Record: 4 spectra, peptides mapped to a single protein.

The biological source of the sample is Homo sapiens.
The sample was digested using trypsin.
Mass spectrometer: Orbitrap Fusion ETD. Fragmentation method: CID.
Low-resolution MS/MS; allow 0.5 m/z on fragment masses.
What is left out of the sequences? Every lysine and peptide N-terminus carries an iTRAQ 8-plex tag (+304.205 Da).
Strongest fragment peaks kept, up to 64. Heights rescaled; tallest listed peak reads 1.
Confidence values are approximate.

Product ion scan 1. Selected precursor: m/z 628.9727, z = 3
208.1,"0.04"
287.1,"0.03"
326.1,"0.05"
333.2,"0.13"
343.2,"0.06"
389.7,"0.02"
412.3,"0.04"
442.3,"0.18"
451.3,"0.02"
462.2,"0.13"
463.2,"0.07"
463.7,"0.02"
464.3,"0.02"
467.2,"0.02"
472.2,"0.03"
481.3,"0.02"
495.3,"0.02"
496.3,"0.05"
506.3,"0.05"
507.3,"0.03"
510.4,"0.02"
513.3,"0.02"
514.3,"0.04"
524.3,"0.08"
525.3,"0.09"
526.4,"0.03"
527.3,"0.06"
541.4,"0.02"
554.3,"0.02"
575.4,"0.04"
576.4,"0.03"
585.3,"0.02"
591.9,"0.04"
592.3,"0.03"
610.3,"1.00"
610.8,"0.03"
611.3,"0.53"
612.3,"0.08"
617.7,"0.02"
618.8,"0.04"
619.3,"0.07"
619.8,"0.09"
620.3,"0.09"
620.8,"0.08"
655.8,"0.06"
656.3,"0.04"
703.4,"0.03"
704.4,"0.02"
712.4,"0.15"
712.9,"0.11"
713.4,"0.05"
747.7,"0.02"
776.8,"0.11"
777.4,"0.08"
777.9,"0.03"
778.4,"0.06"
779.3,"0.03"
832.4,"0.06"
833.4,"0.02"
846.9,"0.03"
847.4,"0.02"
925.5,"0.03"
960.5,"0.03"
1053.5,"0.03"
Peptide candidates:
* SEQEFQEQLESAR: 99%
Ion assignments: 712.4 b9 2+, 333.2 y3, 462.2 y4, 776.8 b10 2+, 832.4 y7, 575.4 y5, 618.8 y10 2+, 1053.5 b6, 925.5 b5, 960.5 y8, 703.4 y6, 554.3 y9 2+, 833.4 y7 isotope

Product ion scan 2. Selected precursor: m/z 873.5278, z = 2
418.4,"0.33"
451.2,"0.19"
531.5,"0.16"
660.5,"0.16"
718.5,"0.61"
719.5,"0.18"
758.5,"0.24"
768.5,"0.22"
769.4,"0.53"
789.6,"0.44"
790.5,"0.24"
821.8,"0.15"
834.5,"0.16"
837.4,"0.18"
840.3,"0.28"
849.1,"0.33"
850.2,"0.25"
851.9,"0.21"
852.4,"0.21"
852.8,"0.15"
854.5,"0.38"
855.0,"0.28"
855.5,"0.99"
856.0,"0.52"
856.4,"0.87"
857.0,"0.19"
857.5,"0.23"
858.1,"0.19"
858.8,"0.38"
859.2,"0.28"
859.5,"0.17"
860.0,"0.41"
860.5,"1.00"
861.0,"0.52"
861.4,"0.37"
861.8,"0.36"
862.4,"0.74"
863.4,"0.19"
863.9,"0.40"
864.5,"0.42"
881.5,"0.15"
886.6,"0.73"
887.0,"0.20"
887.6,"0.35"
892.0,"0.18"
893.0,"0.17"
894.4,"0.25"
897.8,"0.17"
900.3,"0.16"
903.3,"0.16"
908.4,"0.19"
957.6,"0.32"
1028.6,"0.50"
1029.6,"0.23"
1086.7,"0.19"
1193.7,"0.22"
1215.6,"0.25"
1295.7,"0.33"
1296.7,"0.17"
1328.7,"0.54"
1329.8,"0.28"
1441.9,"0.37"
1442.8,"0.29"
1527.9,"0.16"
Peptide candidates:
* IIEEAPAPGIK: 99%
Ion assignments: 860.5 b5, 886.6 y6, 718.5 y4, 1328.7 y10, 1028.6 b7, 789.6 y5, 864.5 p-H2O 2+, 418.4 b1, 1295.7 b10, 957.6 y7 or b6, 1329.8 y10 isotope, 1215.6 y9, 790.5 y5 isotope, 1029.6 b7 isotope, 1086.7 y8, 451.2 y1, 719.5 y4 isotope, 1296.7 b10 isotope, 531.5 b2, 660.5 b3

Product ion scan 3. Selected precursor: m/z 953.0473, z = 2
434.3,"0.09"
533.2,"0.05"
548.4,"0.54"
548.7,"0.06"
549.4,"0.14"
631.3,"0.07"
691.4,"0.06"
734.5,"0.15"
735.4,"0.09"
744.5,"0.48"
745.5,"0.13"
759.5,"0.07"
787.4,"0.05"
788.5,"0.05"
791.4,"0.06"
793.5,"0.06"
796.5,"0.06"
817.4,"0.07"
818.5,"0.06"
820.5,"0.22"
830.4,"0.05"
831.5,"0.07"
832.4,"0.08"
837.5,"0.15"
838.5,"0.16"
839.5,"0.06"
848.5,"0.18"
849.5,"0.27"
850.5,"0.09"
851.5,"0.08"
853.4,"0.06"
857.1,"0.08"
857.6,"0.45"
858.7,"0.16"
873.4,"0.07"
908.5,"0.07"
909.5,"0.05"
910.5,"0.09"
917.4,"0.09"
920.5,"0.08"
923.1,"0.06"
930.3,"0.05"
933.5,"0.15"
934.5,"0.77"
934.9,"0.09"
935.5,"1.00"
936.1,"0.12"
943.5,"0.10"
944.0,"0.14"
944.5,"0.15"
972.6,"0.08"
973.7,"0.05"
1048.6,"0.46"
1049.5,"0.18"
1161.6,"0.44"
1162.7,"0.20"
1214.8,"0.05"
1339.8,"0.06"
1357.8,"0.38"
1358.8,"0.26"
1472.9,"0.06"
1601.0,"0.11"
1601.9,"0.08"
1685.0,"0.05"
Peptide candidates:
* EGSIEIDIPVPK: 90%
Ion assignments: 548.4 y2, 744.5 y4, 1048.6 b7, 857.6 y5, 1161.6 b8, 1357.8 b10, 1358.8 b10 isotope, 820.5 b5, 1162.7 b8 isotope, 1049.5 b7 isotope, 858.7 y5 isotope, 933.5 b6, 944.0 p-H2O 2+, 745.5 y4 isotope, 434.3 b1, 972.6 y6, 1339.8 b10-H2O, 691.4 b4, 973.7 y6 isotope, 1214.8 y8

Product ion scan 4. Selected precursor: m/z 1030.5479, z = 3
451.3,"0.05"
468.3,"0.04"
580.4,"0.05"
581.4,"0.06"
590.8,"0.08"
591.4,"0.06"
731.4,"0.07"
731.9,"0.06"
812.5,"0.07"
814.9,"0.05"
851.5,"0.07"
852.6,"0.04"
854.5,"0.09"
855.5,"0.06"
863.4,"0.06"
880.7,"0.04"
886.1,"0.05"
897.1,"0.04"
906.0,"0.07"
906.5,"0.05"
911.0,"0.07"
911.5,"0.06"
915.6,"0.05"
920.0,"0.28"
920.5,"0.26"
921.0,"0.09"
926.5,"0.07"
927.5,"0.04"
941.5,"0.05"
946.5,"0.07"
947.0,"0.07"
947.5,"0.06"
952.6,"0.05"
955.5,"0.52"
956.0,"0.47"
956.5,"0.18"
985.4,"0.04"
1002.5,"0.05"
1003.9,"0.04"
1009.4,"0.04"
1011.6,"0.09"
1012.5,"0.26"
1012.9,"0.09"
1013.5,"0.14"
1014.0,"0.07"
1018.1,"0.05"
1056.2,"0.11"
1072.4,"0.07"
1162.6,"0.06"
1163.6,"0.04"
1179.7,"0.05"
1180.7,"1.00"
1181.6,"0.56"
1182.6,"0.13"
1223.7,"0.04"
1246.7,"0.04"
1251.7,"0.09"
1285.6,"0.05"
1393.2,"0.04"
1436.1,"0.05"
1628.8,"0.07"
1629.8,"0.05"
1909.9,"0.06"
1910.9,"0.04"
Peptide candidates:
* YLSSVSSQETQGGPLAPMTGTIEK: 99%
Ion assignments: 1180.7 y8, 1181.6 y8 isotope, 955.5 b16 2+, 920.0 b15 2+, 854.5 b5, 1011.6 b7-NH3, 1251.7 y9, 590.8 y8 2+, 731.4 y11 2+, 1628.8 b13, 946.5 b16-H2O 2+, 911.0 b15-H2O 2+, 851.5 y5, 1909.9 b16, 855.5 b5 isotope, 1162.6 y8-H2O, 581.4 b2, 863.4 b14 2+, 580.4 y2, 941.5 b6, 814.9 b13 2+, 952.6 y6, 1629.8 b13 isotope, 1285.6 b9, 451.3 y1, 1910.9 b16 isotope, 468.3 b1

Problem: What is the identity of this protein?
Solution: Methylcrotonoyl-CoA carboxylase subunit alpha, mitochondrial (MCCC1, Q96RQ3).

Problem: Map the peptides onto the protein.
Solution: SEQEFQEQLESAR (220-232), IIEEAPAPGIK (285-295), EGSIEIDIPVPK (624-635), YLSSVSSQETQGGPLAPMTGTIEK (636-659).

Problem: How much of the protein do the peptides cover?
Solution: Residues covered: 60; residues in the protein: 725; coverage: 8%.